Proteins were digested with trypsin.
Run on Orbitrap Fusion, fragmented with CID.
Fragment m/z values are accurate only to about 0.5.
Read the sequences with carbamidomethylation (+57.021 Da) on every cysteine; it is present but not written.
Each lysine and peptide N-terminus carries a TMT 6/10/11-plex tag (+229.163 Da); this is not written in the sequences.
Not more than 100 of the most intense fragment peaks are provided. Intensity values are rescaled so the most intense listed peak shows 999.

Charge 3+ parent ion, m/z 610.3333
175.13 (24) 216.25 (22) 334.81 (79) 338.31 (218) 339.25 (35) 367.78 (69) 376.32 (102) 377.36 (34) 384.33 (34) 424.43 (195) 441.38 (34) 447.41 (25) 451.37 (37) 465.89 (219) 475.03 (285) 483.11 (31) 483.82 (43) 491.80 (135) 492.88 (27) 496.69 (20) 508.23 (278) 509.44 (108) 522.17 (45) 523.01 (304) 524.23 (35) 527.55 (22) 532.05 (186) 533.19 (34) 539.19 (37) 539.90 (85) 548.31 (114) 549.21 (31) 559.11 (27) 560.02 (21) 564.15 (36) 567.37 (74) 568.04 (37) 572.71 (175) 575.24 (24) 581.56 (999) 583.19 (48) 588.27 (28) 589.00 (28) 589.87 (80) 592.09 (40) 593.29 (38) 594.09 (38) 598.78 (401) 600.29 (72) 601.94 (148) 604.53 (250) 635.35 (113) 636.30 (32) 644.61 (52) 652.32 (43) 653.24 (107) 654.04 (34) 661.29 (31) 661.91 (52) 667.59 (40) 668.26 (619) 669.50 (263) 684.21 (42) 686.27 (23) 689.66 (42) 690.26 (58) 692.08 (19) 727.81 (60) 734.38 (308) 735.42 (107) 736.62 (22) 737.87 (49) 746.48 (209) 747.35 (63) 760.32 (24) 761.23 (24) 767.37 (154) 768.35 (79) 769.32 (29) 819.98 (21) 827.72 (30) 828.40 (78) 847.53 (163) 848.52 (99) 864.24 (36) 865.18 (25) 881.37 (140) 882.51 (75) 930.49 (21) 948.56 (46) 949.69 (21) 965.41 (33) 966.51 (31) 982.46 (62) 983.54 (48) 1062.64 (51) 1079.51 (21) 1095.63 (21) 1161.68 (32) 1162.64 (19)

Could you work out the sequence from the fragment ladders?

Neutral precursor mass: 1827.978 Da, from m/z 610.3333 at charge 3+.

Start at 19.018 (water plus a proton) and follow the y series from the C-terminus:
y1 175.13: +156.11 = R
y2 338.31: +163.18 = Y
y4 508.23: +169.92 = a gap that could be A + V, or G + L/I
y5 668.26: +160.03 = C(+57.02)
y6 767.37: +99.11 = V
y7 881.37: +114.00 = N
y8 982.46: +101.09 = T
y9 1095.63: +113.17 = L/I
From the last y ion up to MH+: 733.36 = a gap that could be F + K(+229.16), or K(+229.16) + M(+15.99), after taking off the terminal +229.16

b series read N-terminus first; origin at a proton (1.007):
b2 522.17: +521.16 = a gap that could be E + Y, after taking off the terminal +229.16
b3 635.35: +113.18 = L/I
b4 734.38: +99.03 = V
b5 847.53: +113.15 = L/I
b6 948.56: +101.03 = T
b7 1062.64: +114.08 = N
b8 1161.68: +99.04 = V

Together the steps give [521.16]LVLTNVC[169.92]YR, with each open stretch written as its mass. L is written for L/I.

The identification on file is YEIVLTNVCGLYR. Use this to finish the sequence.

Gap 521.16 -> (tmt)-YE (521.269)
Gap 169.92 -> GL (170.106)
Its calculated mass is 1827.976 Da, and the precursor gives 1827.978.

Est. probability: 99%
Marked peaks: 175.13 is y1 +R, 338.31 is y2 +Y, 508.23 is y4 +GL, 668.26 is y5 +C, 767.37 is y6 +V, 881.37 is y7 +N, 982.46 is y8 +T, 491.80 is y8++, 1095.63 is y9 +L, 548.31 is y9++, 522.17 is b2 +YE, 635.35 is b3 +I, 734.38 is b4 +V, 847.53 is b5 +L, 424.43 is b5++, 948.56 is b6 +T, 475.03 is b6++, 1062.64 is b7 +N, 532.05 is b7++, 1161.68 is b8 +V, 581.56 is b8++, 746.48 is b11++ +CGL, 930.49 is b6-H2O, 465.89 is b6-H2O++, 523.01 is b7-H2O++, 604.53 is prec-H2O+++, 636.30 is b3 iso1, 735.42 is b4 iso1, 768.35 is y6 iso1, 848.52 is b5 iso1, 882.51 is y7 iso1, 949.69 is b6 iso1, 983.54 is y8 iso1, 1162.64 is b8 iso1